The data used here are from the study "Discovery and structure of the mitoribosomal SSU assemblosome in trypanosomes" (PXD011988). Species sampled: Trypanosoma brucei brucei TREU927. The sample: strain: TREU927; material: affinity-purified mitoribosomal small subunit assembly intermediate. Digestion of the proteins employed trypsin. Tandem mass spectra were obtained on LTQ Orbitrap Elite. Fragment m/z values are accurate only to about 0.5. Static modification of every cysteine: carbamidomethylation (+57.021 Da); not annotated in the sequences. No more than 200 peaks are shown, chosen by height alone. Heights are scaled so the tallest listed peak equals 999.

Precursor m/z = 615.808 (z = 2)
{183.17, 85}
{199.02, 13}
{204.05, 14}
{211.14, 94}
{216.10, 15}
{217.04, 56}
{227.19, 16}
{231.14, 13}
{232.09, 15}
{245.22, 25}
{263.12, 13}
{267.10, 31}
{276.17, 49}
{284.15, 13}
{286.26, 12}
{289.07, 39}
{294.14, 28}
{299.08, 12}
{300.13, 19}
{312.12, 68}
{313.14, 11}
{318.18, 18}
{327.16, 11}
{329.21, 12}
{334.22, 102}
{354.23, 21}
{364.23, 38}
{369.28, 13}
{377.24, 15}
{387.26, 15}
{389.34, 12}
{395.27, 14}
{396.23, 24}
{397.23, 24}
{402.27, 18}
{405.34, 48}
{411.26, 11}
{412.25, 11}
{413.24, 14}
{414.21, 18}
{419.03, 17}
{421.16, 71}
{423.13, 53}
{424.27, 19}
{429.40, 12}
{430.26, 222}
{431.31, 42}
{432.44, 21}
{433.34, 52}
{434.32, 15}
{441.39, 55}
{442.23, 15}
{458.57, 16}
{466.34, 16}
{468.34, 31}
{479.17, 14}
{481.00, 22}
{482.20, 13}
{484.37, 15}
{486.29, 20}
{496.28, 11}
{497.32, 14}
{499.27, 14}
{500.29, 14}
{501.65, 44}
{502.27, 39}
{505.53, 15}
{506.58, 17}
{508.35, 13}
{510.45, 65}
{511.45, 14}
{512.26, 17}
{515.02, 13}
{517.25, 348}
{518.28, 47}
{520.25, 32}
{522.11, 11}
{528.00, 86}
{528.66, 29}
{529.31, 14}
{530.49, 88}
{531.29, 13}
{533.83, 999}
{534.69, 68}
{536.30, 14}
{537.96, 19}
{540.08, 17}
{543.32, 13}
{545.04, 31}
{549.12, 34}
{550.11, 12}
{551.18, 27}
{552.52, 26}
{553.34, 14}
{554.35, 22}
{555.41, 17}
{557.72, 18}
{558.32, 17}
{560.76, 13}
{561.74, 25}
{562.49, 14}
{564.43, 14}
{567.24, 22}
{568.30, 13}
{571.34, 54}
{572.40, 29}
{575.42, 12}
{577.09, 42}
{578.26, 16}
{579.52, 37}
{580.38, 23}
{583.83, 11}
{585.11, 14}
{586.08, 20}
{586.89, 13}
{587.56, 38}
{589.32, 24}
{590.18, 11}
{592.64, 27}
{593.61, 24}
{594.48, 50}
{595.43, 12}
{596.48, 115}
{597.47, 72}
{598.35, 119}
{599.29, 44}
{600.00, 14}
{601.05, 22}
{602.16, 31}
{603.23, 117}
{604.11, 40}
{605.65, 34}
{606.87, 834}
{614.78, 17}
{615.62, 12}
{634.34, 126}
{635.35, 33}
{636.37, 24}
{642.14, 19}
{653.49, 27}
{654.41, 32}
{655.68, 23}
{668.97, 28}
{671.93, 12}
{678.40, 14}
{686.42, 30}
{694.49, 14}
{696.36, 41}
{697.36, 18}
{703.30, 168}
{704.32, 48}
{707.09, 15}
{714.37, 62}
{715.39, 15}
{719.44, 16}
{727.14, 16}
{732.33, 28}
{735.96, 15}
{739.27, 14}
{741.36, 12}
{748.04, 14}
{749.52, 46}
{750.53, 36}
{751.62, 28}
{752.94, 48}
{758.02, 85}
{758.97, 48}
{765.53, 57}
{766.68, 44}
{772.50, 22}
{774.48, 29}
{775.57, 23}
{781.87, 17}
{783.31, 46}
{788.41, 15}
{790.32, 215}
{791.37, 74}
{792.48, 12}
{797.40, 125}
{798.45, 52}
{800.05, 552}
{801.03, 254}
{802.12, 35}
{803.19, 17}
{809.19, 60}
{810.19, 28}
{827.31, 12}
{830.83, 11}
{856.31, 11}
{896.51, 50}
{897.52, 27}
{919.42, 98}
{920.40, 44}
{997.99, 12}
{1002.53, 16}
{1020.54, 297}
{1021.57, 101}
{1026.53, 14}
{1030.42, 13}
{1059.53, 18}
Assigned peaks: 183.17: a2; 211.14: b2; 294.14: b3-H2O; 312.12: b3; 423.13: b4-H2O; 424.27: b4-H2O isotope; 430.26: y4; 431.31: y4 isotope; 517.25: y5; 518.28: y5 isotope; 606.87: parent-H2O 2+; 696.36: b6-H2O; 697.36: b6-H2O isotope; 703.30: y6; 704.32: y6 isotope; 714.37: b6; 715.39: b6 isotope; 783.31: b7-H2O; 790.32: y7; 791.37: y7 isotope; 919.42: y8; 920.40: y8 isotope; 1020.54: y9; 1021.57: y9 isotope
Candidates, best first:
1) PLTESWSPTGR [99%]
Theoretical neutral mass: 1229.6041 Da
Explained intensity: 32%
Bond coverage: 6 of 10
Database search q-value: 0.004